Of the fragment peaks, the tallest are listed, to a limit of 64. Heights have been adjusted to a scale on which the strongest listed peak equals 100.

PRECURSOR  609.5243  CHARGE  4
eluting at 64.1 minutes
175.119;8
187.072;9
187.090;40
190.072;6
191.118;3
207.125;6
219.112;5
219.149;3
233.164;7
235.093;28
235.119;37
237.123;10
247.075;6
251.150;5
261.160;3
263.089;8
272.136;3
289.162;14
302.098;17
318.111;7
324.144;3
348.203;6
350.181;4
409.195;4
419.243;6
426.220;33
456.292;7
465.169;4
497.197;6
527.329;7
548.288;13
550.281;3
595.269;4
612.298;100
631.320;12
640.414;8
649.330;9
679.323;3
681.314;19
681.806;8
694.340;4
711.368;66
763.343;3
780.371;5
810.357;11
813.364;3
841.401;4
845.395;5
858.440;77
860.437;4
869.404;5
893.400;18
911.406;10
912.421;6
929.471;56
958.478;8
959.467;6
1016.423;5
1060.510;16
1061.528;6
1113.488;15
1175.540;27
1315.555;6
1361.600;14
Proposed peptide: MMPHLAETYGEDMAFVWHNR
Chance of being right: 0.99
Runners-up: none found
Modified residues: none
Calculated monoisotopic mass: 2434.0657 Da
Share of listed intensity explained: 77%
Cleavages seen: 15 of 19
Neutral mass: 2434.068 Da
Residues the ladder does not order: P3-H4, L5-A6, G10-E11
Peak identities: {"y1": 175.119, "int(GE)": 187.072, "int(AF-CO)": 191.118, "int(PH-CO)": 207.125, "int(AF)": 219.112, "a2": 235.093, "int(PH)": 235.119, "int(DM)": 247.075, "int(HL)": 251.150, "b2": 263.089, "y2-NH3": 272.136, "y2": 289.162, "int(GED)": 302.098, "int(DMA)": 318.111, "int(WH)": 324.144, "int(PHL)": 348.203, "y3-NH3": 409.195, "int(PHLA)": 419.243, "y3": 426.220, "b4": 497.197, "y4-NH3": 595.269, "y4": 612.298, "int(PHLAET)": 649.330, "b6": 681.314, "y5-NH3": 694.340, "y5": 711.368, "b7": 810.357, "y13++": 813.364, "y6-NH3": 841.401, "y6": 858.440, "b8-H2O": 893.400, "b8": 911.406, "y7": 929.471, "y8": 1060.510, "b10-H2O": 1113.488, "y9": 1175.540, "y11": 1361.600}

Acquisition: Species sampled: Sordaria macrospora. Sample conditions: strain: R19027 (wild type); genotype: wild type; genome: PRJNA391581; material: mycelium; time: 7 days; medium: BMM liquid medium; method: trypsin digestion, pH 8. Proteins were subjected to digestion with trypsin.